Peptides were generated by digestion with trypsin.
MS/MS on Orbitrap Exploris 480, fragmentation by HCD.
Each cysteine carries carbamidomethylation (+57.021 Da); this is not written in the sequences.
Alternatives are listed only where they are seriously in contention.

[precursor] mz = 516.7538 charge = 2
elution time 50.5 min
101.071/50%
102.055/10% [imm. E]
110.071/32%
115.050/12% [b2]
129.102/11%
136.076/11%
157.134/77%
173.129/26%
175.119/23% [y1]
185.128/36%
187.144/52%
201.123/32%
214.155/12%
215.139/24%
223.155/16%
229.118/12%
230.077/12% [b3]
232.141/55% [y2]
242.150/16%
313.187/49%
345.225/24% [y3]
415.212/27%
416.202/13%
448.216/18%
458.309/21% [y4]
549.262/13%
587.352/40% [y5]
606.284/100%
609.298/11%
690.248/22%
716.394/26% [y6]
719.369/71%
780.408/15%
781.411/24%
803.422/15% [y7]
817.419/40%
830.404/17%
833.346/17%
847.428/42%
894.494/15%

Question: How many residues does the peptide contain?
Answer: Residues: 10.

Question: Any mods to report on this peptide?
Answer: No modifications to list.

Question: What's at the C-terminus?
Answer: Arginine, R.

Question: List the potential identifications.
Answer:
- GGDSEEIIGR (0.99)
Probably co-isolated: AIQLGTTDGR/2 at m/z 516.28, with b2 185.128, b3 313.187, y4 448.216, y5 549.262, y6 606.284, y7 719.369, y8 847.428